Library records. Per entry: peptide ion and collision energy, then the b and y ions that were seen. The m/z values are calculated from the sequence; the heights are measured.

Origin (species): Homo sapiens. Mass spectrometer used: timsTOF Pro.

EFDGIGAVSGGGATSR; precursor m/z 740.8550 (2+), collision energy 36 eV
449.167 29 b4
491.257 18 y5
548.279 25 y6
562.251 24 b5
605.300 28 y7
690.309 35 b7
692.332 66 y8
791.401 32 y9
862.438 27 y10
876.410 15 b9
919.459 100 y11
1089.565 41 y13
1204.592 22 y14

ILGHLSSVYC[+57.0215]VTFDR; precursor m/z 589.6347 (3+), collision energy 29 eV
399.184 58 y6^2
421.256 47 b4
437.214 48 y3
480.716 88 y7^2
534.340 76 b5
538.262 83 y4
615.321 100 b11^2
621.372 29 b6
637.330 70 y5
708.404 42 b7
797.361 58 y6
807.472 68 b8
827.406 67 y14^2
960.424 18 y7
970.536 52 b9

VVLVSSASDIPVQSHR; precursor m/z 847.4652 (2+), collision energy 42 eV
312.228 89 b3
399.210 94 y3
411.297 100 b4
585.361 69 b6
626.337 31 y5
723.390 80 y6
836.474 50 y7
858.457 64 b9
951.501 39 y8
1038.533 78 y9
1109.570 49 y10
1196.602 22 y11
1283.634 41 y12

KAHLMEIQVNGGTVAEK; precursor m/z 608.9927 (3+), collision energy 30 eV
200.139 52 b2
355.686 100 b6^2
412.228 51 b7^2
446.261 48 y4
450.282 43 b4
476.258 47 b8^2
525.792 73 b9^2
581.323 12 b5
604.330 53 y6
661.352 71 y7
690.359 69 b13^2
710.365 86 b6
775.394 51 y8
775.411 51 b15^2
823.449 65 b7
874.463 72 y9
951.508 37 b8
1002.521 28 y10
1050.576 38 b9
1115.605 81 y11

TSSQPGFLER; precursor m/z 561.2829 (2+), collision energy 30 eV
404.178 26 b4
417.246 15 y3
564.314 17 y4
621.336 16 y5
718.388 100 y6
846.447 11 y7
933.479 22 y8
1020.511 17 y9